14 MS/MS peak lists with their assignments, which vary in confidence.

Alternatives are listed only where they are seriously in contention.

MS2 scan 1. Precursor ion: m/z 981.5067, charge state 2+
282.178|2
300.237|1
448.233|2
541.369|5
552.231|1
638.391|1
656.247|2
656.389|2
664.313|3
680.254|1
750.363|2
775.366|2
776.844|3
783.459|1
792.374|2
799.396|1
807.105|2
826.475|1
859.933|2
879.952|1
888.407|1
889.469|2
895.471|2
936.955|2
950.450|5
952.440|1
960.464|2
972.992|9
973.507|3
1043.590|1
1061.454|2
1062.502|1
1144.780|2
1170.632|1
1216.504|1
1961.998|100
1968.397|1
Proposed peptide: VSLLKDDLQGTQSETEAK - 0.90
Calculated mass: 1960.9953 Da
Precursor mass error: +1.8 ppm
Identified fragments: b_3-H2O 282.178; y_4 448.233; b_5 541.369; b_6-H2O 638.391; b_6 656.389; y_6 664.313; y_14++ 775.366; y_7 792.374; b_15-H2O++ 799.396; y_16-NH3++ 879.952; y_9 950.450; p-NH3++ 972.992; y_10-NH3 1061.454; b_11 1170.632; p 1961.998

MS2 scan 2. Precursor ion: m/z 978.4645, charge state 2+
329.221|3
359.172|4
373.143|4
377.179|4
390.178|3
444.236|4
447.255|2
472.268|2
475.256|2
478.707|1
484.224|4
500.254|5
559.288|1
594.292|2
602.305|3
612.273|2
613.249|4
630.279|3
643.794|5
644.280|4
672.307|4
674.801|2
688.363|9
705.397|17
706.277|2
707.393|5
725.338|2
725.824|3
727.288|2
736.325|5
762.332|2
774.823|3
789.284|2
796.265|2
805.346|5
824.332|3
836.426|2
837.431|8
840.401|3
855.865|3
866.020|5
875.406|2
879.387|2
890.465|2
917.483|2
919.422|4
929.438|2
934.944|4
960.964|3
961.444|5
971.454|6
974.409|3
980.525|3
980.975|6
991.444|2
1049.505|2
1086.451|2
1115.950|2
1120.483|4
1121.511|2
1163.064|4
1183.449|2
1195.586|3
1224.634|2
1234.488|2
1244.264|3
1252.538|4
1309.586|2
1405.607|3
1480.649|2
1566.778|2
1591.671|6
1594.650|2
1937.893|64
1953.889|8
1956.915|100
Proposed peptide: QFNKEDTQEMPFNVTK - 0.99
Calculated mass: 1954.9095 Da
Precursor mass error: +2.5 ppm
Identified fragments: y_3-H2O 329.221; b_3-NH3 373.143; b_3 390.178; b_4-H2O 500.254; b_5-NH3 630.279; b_11++ 674.801; y_6-NH3 688.363; y_6 705.397; b_6 762.332; b_13++ 805.346; y_7 836.426; b_8-NH3 974.409; b_8 991.444; b_9 1120.483; b_10-NH3 1234.488; y_11 1309.586; y_13 1566.778; b_13-H2O 1591.671

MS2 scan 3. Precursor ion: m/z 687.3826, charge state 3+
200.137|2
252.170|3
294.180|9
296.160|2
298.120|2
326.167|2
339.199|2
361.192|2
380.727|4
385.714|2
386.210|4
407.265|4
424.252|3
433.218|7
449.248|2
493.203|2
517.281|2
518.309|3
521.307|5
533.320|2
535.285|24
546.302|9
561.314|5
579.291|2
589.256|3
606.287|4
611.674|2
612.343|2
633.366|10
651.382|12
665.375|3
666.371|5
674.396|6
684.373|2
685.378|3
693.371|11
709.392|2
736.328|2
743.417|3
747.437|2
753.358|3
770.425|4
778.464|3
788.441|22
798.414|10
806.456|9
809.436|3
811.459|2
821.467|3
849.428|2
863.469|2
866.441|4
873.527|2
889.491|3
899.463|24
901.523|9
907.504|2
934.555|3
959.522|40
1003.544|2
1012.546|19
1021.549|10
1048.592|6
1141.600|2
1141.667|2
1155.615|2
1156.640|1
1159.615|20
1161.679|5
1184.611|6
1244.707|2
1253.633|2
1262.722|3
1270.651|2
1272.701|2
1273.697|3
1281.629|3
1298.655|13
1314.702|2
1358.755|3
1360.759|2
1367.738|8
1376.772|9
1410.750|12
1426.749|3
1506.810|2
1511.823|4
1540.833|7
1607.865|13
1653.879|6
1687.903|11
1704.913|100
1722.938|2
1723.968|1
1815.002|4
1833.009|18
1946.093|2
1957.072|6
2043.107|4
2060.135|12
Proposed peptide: NLKPPTHLFLTNYNLFK - 0.99
Calculated mass: 2059.1255 Da
Precursor mass error: +0.2 ppm
Identified fragments: a_2 200.137; y_2 294.180; int(PPT) 296.160; b_3-NH3 339.199; b_7-H2O++ 385.714; b_7-NH3++ 386.210; y_3 407.265; int(PPTH) 433.218; int(PTHL) 449.248; int(TNYN) 493.203; y_4 521.307; int(PPTHL) 546.302; y_15+++ 611.674; b_6-H2O 633.366; b_6 651.382; y_5 684.373; int(PPTHLF) 693.371; b_13++ 770.425; b_7 788.441; y_6 798.414; a_8 873.527; y_7 899.463; b_8 901.523; y_8 1012.546; b_9 1048.592; y_9-H2O 1141.600; y_9 1159.615; b_10 1161.679; b_11-H2O 1244.707; b_11 1262.722; y_10 1272.701; b_12-H2O 1358.755; b_12 1376.772; y_13 1607.865; b_14 1653.879; y_14-NH3 1687.903; y_14 1704.913; y_15-H2O 1815.002; y_15 1833.009; y_16 1946.093; p 2060.135

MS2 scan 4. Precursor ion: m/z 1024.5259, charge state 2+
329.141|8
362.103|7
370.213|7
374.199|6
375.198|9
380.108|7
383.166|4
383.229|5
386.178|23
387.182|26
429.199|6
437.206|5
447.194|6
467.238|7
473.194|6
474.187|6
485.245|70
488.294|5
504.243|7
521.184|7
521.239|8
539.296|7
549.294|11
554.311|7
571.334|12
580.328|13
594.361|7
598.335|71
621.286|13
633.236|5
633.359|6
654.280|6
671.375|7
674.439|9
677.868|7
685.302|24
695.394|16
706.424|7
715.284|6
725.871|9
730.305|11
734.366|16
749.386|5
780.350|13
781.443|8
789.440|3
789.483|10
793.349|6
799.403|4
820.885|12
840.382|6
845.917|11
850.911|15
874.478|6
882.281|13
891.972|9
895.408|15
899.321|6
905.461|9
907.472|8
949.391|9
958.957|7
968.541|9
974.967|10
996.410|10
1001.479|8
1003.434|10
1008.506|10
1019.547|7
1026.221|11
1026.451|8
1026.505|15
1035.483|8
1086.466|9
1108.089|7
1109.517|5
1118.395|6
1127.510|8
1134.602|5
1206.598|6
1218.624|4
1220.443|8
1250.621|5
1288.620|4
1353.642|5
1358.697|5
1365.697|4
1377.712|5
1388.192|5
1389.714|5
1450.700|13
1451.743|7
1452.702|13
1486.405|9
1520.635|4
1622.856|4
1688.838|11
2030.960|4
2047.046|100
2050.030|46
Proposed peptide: THFVLPFPVNYIGEC[+57.0215]VR - 0.90
Calculated mass: 2047.0350 Da
Precursor mass error: +1.1 ppm
Identified fragments: b_3 386.178; b_4-H2O 467.238; b_4 485.245; b_5-H2O 580.328; b_5 598.335; b_6 695.394; y_12++ 725.871; b_14-NH3++ 799.403; y_15++ 905.461; y_9 1109.517; b_10-H2O 1134.602; y_10 1206.598; y_11 1353.642; y_12 1450.700

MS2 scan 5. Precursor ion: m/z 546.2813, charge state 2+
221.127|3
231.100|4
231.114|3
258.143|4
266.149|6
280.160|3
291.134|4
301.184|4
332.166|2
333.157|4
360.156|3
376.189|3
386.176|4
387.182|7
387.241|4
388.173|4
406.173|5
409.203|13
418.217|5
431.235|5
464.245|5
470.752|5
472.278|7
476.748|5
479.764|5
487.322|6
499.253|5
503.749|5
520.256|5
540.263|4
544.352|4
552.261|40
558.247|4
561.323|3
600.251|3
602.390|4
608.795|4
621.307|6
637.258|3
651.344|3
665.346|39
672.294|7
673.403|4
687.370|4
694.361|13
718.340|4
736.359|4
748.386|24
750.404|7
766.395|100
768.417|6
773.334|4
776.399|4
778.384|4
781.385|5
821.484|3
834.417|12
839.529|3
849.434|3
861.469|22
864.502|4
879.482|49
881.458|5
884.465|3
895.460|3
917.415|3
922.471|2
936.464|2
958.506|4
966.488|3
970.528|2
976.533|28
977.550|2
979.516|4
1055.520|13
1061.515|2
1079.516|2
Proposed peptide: DPLTLFEEK - 0.99
Calculated mass: 1090.5546 Da
Precursor mass error: -6.0 ppm
Identified fragments: y_2-H2O 258.143; y_3-H2O 387.182; y_3-NH3 388.173; b_4-H2O 409.203; y_7-H2O++ 431.235; y_8-H2O++ 479.764; y_4 552.261; y_5 665.346; b_6 687.370; y_6-H2O 748.386; y_6 766.395; y_7-H2O 861.469; y_7 879.482; y_8 976.533

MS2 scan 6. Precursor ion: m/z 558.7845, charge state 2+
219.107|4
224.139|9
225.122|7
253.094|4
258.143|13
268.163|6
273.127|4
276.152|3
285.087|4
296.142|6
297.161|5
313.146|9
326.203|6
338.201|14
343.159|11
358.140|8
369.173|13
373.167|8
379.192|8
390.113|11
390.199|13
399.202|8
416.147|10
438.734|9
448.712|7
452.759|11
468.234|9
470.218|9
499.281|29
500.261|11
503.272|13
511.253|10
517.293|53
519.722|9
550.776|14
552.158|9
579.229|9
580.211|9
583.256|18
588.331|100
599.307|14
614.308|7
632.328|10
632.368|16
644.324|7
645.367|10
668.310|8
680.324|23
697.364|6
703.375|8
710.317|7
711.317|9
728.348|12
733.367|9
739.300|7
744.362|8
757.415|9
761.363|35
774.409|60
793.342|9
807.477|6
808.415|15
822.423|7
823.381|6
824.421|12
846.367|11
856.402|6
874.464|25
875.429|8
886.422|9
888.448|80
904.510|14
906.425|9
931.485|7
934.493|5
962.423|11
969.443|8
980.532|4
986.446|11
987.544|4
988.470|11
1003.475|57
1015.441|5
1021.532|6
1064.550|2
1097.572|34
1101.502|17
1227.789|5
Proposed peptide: LDNWAQIEK - 0.99
Calculated mass: 1115.5611 Da
Precursor mass error: -6.0 ppm
Identified fragments: y_2-H2O 258.143; y_2 276.152; b_3 343.159; y_6-NH3++ 379.192; y_4-H2O 499.281; y_4 517.293; y_5 588.331; b_6-H2O 710.317; y_6 774.409; y_7 888.448; y_8-NH3 986.446; y_8 1003.475

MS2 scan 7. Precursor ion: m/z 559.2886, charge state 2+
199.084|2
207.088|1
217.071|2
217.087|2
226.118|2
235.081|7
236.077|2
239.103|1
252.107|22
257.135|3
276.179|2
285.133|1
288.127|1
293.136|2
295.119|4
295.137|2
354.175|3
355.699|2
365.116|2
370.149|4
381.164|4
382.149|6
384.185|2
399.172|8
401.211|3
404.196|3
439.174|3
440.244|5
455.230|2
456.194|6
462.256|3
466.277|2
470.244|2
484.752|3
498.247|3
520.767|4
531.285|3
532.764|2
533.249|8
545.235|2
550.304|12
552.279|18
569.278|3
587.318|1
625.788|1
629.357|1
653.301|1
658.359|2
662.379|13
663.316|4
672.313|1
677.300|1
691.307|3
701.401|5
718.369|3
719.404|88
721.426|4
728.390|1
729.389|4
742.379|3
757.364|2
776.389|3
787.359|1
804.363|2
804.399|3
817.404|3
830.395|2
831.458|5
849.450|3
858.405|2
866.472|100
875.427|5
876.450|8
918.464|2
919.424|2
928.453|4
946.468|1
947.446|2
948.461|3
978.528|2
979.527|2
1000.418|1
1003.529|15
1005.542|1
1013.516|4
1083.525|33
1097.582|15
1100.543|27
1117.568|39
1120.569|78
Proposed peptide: NHFGISTVSR - 0.99
Calculated mass: 1116.5676 Da
Precursor mass error: -4.4 ppm
Identified fragments: b_2-NH3 235.081; b_2 252.107; int(HF) 285.133; b_3-H2O 381.164; b_3-NH3 382.149; b_3 399.172; b_4-NH3 439.174; b_4 456.194; y_4 462.256; y_5-H2O 531.285; b_5 569.278; y_6 662.379; y_7-H2O 701.401; y_7 719.404; b_7 757.364; y_8-NH3 849.450; y_8 866.472; y_9 1003.529; p 1117.568

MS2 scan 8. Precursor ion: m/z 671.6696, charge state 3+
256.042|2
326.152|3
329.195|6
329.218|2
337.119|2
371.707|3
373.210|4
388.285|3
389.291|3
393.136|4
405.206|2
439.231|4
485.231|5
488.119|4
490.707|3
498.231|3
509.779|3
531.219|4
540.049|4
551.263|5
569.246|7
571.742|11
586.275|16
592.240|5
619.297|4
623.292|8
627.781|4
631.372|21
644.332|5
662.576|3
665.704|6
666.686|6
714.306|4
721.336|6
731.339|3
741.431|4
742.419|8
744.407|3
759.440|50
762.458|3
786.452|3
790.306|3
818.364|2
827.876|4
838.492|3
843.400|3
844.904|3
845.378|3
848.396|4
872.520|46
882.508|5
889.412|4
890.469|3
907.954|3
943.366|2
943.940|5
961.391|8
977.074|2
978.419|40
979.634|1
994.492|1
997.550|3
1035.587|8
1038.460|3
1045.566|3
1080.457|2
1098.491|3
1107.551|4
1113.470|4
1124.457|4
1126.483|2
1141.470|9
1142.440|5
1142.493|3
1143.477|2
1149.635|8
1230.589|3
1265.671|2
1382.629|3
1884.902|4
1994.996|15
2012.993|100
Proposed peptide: KAQEEYDNYIQENLKK - 0.99
Calculated mass: 2011.9851 Da
Precursor mass error: +0.9 ppm
Identified fragments: y_6-NH3++ 371.707; y_3 388.285; b_4-H2O 439.231; y_8-NH3++ 509.779; b_5-NH3 569.246; b_5 586.275; b_10++ 627.781; y_5 631.372; b_6-H2O 731.339; y_6-H2O 741.431; y_6-NH3 742.419; y_6 759.440; y_13++ 843.400; y_7 872.520; b_8-NH3 961.391; b_8 978.419; y_8 1035.587; b_9-NH3 1124.457; b_9 1141.470; y_9 1149.635; b_11 1382.629; y_15 1884.902; p 2012.993

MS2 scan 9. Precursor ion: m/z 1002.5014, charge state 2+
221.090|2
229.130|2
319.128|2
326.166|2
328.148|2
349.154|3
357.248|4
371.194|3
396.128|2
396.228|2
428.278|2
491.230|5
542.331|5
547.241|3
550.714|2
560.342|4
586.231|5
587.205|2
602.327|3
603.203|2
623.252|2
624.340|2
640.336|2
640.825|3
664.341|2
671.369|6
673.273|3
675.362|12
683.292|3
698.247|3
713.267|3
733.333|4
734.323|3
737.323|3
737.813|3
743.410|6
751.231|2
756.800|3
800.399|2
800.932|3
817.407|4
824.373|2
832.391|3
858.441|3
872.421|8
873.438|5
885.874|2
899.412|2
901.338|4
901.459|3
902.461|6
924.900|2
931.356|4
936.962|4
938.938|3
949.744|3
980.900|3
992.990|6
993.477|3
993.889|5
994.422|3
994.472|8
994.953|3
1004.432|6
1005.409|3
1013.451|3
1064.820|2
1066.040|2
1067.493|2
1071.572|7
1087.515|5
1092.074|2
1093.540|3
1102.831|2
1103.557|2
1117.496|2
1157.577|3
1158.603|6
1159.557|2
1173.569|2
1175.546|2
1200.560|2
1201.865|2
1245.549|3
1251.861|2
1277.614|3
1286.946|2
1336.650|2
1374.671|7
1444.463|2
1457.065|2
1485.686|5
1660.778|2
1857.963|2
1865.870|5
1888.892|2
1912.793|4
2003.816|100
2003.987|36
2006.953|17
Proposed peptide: FSNPALLSSPYYYSAAPR - 0.60; alternatively IFNNGADLSGITEENAPLK isolated at M+1 - 0.20
Identified fragments for the leading candidate: b_3 349.154; y_6 664.341; b_7 743.410; y_9 1087.515; y_12 1374.671; p 2003.987

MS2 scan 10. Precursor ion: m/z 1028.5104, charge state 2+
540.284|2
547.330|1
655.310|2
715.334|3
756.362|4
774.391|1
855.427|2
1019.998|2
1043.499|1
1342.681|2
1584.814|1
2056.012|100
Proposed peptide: LC[+57.0215]AQLEGLQSTVTDHVER - 0.90
Calculated mass: 2055.0055 Da
Precursor mass error: +0.4 ppm
Identified fragments: y_4 540.284; y_5 655.310; b_6 715.334; y_6 756.362; y_7 855.427; p-NH3++ 1019.998; y_9 1043.499

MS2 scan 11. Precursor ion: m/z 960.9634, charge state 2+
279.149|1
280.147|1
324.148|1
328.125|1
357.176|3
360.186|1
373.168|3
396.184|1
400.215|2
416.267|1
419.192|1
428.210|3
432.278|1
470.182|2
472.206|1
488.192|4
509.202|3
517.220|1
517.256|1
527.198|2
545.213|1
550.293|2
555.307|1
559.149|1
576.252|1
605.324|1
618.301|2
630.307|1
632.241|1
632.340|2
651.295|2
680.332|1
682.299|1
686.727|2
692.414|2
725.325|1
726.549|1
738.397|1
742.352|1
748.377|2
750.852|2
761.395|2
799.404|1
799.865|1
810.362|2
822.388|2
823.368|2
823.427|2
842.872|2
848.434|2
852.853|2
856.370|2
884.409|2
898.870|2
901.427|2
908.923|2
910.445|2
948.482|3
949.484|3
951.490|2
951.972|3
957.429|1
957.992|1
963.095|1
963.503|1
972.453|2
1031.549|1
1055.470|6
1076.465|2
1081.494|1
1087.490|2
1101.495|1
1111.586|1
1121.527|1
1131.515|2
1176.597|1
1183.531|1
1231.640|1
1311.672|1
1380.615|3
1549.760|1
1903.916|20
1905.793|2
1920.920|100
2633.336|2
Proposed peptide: EDKDGSLEVTGQLGDVMK - 0.90
Calculated mass: 1919.9146 Da
Precursor mass error: -1.2 ppm
Identified fragments: y_3-NH3 360.186; b_3 373.168; b_4-H2O 470.182; b_4 488.192; a_5 517.220; b_5-H2O 527.198; b_5 545.213; b_6 632.241; y_13-NH3++ 680.332; b_16++ 822.388; b_8-H2O 856.370; y_9 948.482; p-H2O++ 951.972; b_11 1131.515; y_11 1176.597

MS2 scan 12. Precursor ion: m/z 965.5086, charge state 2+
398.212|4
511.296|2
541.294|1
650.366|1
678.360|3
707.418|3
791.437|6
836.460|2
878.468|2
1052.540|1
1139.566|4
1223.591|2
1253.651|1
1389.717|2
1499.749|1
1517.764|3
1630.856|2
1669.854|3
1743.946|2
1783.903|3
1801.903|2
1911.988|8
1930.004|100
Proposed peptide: GELIQHISSEEPVLHNK - 0.99
Calculated mass: 1928.9956 Da
Precursor mass error: +3.7 ppm
Identified fragments: y_3 398.212; y_4 511.296; b_5 541.294; b_6 678.360; y_6 707.418; b_7 791.437; y_7 836.460; b_8 878.468; y_9 1052.540; y_10 1139.566; b_11 1223.591; y_12 1389.717; y_13-H2O 1499.749; y_13 1517.764; y_14 1630.856; b_15 1669.854; y_15 1743.946; b_16 1783.903; p 1930.004

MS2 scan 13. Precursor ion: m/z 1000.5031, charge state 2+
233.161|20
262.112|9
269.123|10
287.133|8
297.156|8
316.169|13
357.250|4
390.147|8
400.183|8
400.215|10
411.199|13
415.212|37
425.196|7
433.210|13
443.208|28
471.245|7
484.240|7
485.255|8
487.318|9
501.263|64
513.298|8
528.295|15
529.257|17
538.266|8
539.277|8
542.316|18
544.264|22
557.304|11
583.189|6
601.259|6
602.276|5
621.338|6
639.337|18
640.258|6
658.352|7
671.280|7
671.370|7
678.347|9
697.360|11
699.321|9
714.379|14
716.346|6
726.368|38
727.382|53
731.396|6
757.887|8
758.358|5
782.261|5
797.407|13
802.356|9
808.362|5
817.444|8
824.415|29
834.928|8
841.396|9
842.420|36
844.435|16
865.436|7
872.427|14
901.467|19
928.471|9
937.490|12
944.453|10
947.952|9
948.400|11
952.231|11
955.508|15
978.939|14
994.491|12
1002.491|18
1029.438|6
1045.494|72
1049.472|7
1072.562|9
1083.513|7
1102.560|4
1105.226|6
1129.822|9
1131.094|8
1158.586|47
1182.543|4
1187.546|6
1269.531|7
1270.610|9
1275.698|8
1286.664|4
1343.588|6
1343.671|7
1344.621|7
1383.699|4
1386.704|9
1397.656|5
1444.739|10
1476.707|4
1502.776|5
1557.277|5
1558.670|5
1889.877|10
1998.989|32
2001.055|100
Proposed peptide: ELAELTGQIGFDPQPQEK - 0.90
Calculated mass: 1998.9898 Da
Precursor mass error: +0.9 ppm
Identified fragments: int(TGQ-H2O) 269.123; int(TGQ) 287.133; int(LTGQ) 400.215; b_4-H2O 425.196; int(IGFD) 433.210; b_4 443.208; y_4-NH3 484.240; y_4 501.263; b_6-H2O 639.337; b_7 714.379; y_6 726.368; b_8-H2O 824.415; y_15-H2O++ 834.928; y_7 841.396; b_8 842.420; b_9-H2O 937.490; b_9 955.508; y_9 1045.494; y_10 1158.586; y_12 1343.671

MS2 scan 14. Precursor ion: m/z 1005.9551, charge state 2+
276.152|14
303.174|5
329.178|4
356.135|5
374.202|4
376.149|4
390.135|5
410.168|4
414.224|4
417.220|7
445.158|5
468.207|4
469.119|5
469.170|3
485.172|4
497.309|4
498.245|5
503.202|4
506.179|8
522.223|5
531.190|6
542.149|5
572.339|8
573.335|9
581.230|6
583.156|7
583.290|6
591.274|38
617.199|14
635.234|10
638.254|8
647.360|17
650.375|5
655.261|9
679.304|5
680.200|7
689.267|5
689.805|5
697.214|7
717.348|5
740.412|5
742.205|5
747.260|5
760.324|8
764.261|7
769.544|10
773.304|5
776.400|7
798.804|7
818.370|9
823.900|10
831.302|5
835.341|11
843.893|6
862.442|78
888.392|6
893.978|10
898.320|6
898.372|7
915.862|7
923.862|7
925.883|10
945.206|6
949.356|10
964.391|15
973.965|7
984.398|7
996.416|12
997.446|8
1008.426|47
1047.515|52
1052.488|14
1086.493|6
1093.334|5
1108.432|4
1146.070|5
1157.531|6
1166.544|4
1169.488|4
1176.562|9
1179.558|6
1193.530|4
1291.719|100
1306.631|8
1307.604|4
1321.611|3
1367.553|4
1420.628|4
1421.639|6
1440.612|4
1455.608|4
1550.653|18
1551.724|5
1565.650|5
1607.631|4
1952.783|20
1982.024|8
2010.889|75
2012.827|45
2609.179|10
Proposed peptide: SLFNEDEEGQSEPFVQR - 0.90
Calculated mass: 2009.8967 Da
Precursor mass error: -0.5 ppm
Identified fragments: y_2 303.174; b_5 591.274; b_6-NH3 689.267; b_7 835.341; y_7 862.442; b_8 964.391; p-NH3++ 997.446; y_9 1047.515; y_10 1176.562; y_12 1420.628; p 2010.889

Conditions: This one is from Mus musculus. Digestion: trypsin. Data acquired on timsTOF Pro. Peaks come from MaxQuant's processed lists, in which most multiply charged fragments are given as 1+.